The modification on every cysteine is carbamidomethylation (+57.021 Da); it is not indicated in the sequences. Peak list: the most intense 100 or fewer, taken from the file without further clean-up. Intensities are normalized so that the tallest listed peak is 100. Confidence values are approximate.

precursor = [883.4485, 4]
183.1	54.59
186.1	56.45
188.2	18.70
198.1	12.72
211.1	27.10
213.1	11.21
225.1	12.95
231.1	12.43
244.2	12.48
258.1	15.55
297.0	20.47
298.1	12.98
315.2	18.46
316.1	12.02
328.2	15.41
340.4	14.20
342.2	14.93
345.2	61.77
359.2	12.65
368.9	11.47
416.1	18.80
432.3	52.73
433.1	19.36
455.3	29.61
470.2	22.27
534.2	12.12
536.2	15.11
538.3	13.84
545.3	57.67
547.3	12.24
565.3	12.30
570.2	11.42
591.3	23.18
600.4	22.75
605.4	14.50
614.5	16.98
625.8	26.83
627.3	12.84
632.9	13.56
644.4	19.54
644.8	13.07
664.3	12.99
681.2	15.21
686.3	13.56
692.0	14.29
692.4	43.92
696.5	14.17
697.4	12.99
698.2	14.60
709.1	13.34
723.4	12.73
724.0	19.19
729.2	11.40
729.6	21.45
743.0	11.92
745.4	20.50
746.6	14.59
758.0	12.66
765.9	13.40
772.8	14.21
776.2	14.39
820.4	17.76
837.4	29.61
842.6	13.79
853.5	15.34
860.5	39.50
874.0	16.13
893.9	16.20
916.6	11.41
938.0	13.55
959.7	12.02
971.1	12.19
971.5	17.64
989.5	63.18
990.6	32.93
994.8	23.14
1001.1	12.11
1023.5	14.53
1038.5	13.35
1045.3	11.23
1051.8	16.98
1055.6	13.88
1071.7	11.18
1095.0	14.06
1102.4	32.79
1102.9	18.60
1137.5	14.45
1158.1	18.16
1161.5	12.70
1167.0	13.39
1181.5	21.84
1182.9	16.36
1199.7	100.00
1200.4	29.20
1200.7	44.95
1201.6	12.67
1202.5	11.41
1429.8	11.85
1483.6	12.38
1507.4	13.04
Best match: GKETFEPEDKTVKQEQINTEPLEDTVLSPTK
Confidence: 0.99
Close rivals: none
PTMs: none
Elemental formula: C153H248N38O57
Theoretical neutral mass: 3529.7676 Da
Explained intensity: 39%
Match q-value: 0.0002
From protein: DNA-directed RNA polymerase I subunit RPA34 (POLR1G, O15446)
Location: 258-288
Neutral mass: 3529.765 Da
Residues the ladder does not order: G1-K2, F5-E6, P7-K10, T11-E15, I17-N18, T19-E20, P21-L22, P29-K31
Ion assignments:
345.2	y3 +PTK
432.3	y4 +S
545.3	y5 +L
644.4	y6 +V
745.4	y7 +T
860.5	y8 +D
989.5	y9 +E
1199.7	y11 +PL
600.4	y11++
1429.8	y13 +TE
186.1	b2 +GK
315.2	b3 +E
416.1	b4 +T
692.4	b6 +FE
1161.5	b10
874.0	b15++
938.0	b16++ +Q
231.1	y2-NH3
328.2	y3-NH3
627.3	y6-NH3
971.5	y9-H2O
664.3	a6
1102.4	b19++ or y10
433.1	y4 isotope
990.6	y9 isotope

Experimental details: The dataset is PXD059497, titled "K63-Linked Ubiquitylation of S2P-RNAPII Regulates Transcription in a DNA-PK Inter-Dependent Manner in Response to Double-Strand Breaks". Sampled organism(s): Homo sapiens. Sample conditions: strain: U2OS; material: cell lysate immunoprecipitate; treatment: neocarzinostatin; time: 2 h; antibody: S2P-RNAPII; extract: immunoprecipitation, on-bead digestion. The proteins had been digested by trypsin. Spectra from Orbitrap Fusion Lumos, fragmentation method HCD. Fragment m/z values are accurate only to about 0.5.